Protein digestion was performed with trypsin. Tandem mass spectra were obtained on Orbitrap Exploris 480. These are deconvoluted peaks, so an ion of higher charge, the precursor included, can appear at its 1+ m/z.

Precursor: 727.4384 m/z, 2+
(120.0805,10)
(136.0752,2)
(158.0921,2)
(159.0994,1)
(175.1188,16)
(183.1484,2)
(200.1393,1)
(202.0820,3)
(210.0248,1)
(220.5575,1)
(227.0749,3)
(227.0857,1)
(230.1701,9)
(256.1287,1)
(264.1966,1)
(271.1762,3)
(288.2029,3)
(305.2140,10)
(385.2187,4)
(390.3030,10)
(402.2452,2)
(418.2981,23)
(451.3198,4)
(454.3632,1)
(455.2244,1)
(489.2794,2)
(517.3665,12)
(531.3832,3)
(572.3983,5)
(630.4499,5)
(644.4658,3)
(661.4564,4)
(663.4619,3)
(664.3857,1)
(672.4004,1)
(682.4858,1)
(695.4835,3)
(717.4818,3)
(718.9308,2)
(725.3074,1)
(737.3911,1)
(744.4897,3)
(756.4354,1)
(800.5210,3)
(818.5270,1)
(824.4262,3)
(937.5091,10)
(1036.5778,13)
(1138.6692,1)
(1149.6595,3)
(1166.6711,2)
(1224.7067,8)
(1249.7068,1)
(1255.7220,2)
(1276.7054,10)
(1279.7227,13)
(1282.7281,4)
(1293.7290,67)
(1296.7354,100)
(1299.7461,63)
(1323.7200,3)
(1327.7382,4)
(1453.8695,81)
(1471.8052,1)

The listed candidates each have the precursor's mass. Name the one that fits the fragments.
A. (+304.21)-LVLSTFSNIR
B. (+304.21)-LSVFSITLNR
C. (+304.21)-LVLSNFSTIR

Selected: A, (+304.21)-LVLSTFSNIR.

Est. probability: 0.99
Fragment annotation:
120.0805 → immonium F
158.0921 → y1-NH3+
175.1188 → y1+
271.1762 → y2-NH3+
288.2029 → y2+
305.2140 → intact tag
385.2187 → y3-NH3+
390.3030 → a1+
402.2452 → y3+
418.2981 → b1+
489.2794 → y4+
517.3665 → b2+
630.4499 → b3+
717.4818 → b4+
718.9308 → prec-NH3++
737.3911 → y6+
800.5210 → b5-H2O+
818.5270 → b5+
824.4262 → y7+
937.5091 → y8+
1036.5778 → y9+
1166.6711 → b8+
1453.8695 → prec+